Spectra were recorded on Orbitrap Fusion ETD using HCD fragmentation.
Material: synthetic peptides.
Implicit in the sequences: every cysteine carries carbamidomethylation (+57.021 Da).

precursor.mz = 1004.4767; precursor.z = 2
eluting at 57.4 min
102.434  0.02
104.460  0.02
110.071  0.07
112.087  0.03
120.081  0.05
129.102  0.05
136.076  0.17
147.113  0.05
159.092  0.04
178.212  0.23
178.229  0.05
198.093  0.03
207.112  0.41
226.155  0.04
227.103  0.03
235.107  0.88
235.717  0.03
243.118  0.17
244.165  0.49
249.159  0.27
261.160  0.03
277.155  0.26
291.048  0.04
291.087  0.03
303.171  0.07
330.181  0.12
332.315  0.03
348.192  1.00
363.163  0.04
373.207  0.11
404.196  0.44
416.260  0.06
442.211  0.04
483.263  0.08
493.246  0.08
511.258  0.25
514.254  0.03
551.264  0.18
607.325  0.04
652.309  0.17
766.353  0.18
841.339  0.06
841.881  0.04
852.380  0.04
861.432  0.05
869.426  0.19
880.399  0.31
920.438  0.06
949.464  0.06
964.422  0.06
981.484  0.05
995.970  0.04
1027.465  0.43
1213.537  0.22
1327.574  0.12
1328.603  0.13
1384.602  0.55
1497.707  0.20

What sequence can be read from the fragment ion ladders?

The precursor at m/z 1004.4767, charge 2+, has a neutral mass of 2006.939 Da.

y ladder as read from the C-terminus, with water plus a proton (19.018) as the base:
y1 147.113: +128.095 = K
y2 244.165: +97.052 = P
y3 404.196: +160.031 = C(+57.02)
y4 551.264: +147.068 = F
y5 652.309: +101.045 = T
y6 766.353: +114.044 = N
y7 880.399: +114.046 = N
y8 1027.465: +147.066 = F
y9 1213.537: +186.072 = W
y10 1327.574: +114.037 = N
y11 1384.602: +57.028 = G
Subtract the last y ion from the whole peptide (MH+): 623.34 = a gap (residues unknown)

b ladder from the N-terminus, baseline proton = 1.007:
b2 235.107: +234.100 = a gap that could be A + Y, or F + S, or H + P
b3 348.192: +113.085 = L/I
b4 511.258: +163.066 = Y
b(n) 981.484: +470.226 = a gap (residues unknown)

b 511.258 plus y 1384.602 differs from the neutral mass plus two protons by 113.09 = L/I

Combined: [234.100 Da]LYLGNWFNNTFCPK. These steps give only the mass of each gap. I and L are not distinguished.

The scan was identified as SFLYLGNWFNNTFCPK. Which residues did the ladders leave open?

SF accounts for the 234.100 gap (calc. 234.100).
The peptide's calculated mass is 2006.935 Da.

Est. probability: 99%
Ions assigned: immonium F at 120.081, y1-H2O at 129.102, immonium Y at 136.076, y1 at 147.113, immonium W at 159.092, a2 at 207.112, y2-H2O at 226.155, b2 at 235.107, y2 at 244.165, int LY-CO at 249.159, int FL at 261.160, int LY at 277.155, b3-H2O at 330.181, b3 at 348.192, int NTF at 363.163, y3 at 404.196, a4 at 483.263, b4-H2O at 493.246, b4 at 511.258, y4 at 551.264, y5 at 652.309, y6 at 766.353, y7 at 880.399, b8 at 981.484, parent-NH3²⁺ at 995.970, y8 at 1027.465, y9 at 1213.537, y10 at 1327.574, y11 at 1384.602, y12 at 1497.707